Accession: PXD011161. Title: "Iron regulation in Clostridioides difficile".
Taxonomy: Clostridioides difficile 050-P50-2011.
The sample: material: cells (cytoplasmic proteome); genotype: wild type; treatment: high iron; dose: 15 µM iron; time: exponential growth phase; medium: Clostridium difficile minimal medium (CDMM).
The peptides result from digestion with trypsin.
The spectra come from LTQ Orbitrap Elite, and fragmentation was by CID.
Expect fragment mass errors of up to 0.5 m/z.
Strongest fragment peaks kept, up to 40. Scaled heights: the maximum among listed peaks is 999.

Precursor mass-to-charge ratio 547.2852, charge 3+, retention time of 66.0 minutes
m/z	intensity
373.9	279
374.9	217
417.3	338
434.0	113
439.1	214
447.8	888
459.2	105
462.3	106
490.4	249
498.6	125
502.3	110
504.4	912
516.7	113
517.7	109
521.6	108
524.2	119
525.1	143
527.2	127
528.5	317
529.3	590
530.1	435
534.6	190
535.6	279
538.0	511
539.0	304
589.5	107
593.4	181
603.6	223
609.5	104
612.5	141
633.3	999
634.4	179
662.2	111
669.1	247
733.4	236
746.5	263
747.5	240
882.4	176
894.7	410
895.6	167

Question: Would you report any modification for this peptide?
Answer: None.

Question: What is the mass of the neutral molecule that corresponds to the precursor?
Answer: 1638.834 Da = 3 × (m/z − 1.00728).

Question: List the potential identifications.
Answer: VHLENPGFISELER
P(correct): 99%

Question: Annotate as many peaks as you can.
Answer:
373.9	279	n/a
374.9	217	n/a
417.3	338	y3
434.0	113	n/a
439.1	214	n/a
447.8	888	n/a
459.2	105	n/a
462.3	106	n/a
490.4	249	n/a
498.6	125	n/a
502.3	110	n/a
504.4	912	b9^2+
516.7	113	n/a
517.7	109	n/a
521.6	108	n/a
524.2	119	n/a
525.1	143	n/a
527.2	127	n/a
528.5	317	n/a
529.3	590	n/a
530.1	435	n/a
534.6	190	n/a
535.6	279	n/a
538.0	511	n/a
539.0	304	n/a
589.5	107	n/a
593.4	181	b5
603.6	223	n/a
609.5	104	n/a
612.5	141	b11^2+
633.3	999	y5
634.4	179	y5 13C
662.2	111	n/a
669.1	247	b12^2+
733.4	236	b13^2+
746.5	263	y6
747.5	240	n/a
882.4	176	n/a
894.7	410	n/a
895.6	167	n/a

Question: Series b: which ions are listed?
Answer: b5, b9, b11, b12 and b13.

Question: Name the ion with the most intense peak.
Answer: m/z 633.3 is assigned as y5, that is, the last 5 residues (SELER), charge 1+.

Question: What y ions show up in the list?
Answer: y3, y5 and y6.

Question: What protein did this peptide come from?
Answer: Signaling protein (gmr_12, A0AB74R5L6), residues 595 to 608; the same sequence is also encoded elsewhere (other genes: 3).